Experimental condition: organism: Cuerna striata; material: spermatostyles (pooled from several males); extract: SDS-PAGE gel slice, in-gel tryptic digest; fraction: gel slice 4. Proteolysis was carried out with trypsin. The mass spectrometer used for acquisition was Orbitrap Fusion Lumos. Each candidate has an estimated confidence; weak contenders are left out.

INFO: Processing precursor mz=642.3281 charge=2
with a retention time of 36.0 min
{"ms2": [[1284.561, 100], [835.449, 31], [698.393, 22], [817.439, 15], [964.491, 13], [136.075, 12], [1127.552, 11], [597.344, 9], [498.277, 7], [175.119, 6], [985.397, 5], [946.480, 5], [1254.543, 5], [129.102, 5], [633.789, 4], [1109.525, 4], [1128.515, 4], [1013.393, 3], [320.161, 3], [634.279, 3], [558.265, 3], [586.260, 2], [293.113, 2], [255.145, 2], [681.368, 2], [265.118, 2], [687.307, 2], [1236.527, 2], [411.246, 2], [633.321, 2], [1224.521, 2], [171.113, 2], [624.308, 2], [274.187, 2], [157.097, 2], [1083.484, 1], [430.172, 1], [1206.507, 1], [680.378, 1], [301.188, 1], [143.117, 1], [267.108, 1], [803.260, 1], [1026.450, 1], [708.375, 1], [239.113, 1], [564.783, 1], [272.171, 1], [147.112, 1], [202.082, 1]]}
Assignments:
mz,ion
175.119,y_1 +R
274.187,y_2 +V
411.246,y_3 +H
498.277,y_4 +S
597.344,y_5 +V
698.393,y_6 +T
835.449,y_7 +H
964.491,y_8 +E
1127.552,y_9 +Y
157.097,b_2 +GV
320.161,b_3 +Y
586.260,b_5 +EH
687.307,b_6 +T
1109.525,b_10
680.378,y_6-H2O
681.368,y_6-NH3
817.439,y_7-H2O
946.480,y_8-H2O
129.102,a_2
558.265,a_5
633.321,precursor-H2O(2+)
239.113,internal HT
265.118,internal YE-CO
267.108,internal EH
293.113,internal YE
430.172,internal YEH
136.075,Y immonium
Rank 1: GVYEHTVSHVR
How sure: 0.99
Other candidates: none found
Formula: C56H86N18O17
Theoretical neutral mass: 1282.6418 Da
Error: -0.1 ppm
Share of listed intensity explained: 53%
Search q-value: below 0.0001
Precursor neutral mass: 1282.642 Da
Stretches of unproven order: G1-V2